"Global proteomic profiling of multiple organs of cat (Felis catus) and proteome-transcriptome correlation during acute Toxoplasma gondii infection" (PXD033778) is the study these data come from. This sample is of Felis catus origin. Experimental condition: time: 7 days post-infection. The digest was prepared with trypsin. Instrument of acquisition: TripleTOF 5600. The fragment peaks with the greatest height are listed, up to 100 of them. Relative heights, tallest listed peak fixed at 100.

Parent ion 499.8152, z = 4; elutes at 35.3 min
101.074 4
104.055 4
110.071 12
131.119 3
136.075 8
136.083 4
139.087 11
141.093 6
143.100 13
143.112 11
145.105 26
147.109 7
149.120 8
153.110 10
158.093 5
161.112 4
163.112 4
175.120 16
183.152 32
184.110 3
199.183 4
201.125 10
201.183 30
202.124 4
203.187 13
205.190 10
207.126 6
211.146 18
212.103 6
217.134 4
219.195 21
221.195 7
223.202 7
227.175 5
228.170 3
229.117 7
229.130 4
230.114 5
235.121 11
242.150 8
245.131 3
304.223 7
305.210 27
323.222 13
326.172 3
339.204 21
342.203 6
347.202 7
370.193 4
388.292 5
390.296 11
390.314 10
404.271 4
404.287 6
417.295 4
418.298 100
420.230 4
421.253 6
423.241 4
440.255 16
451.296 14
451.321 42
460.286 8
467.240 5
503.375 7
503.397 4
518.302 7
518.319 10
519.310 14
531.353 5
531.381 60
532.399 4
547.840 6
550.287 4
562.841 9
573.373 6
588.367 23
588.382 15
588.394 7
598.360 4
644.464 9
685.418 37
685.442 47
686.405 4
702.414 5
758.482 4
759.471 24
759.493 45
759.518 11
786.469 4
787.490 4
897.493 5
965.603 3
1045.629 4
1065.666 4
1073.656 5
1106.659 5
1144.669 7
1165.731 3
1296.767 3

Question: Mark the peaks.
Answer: 451.321 y1 | 588.382 y2 | 685.418 y3 | 786.469 y4 | 562.841 y7(2+) | 418.298 b1 | 531.381 b2 | 644.464 b3 | 759.493 b4 | 1106.659 y7-H2O | 390.296 a1 | 326.172 int. DIP | 339.204 int. PLQ | 342.203 int. LLD | 110.071 H immonium

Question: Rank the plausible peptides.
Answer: [iTRAQ8plex]-LLLDIPLQTPHK[iTRAQ8plex] 99%

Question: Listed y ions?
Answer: y1, y2, y3, y4 and y7.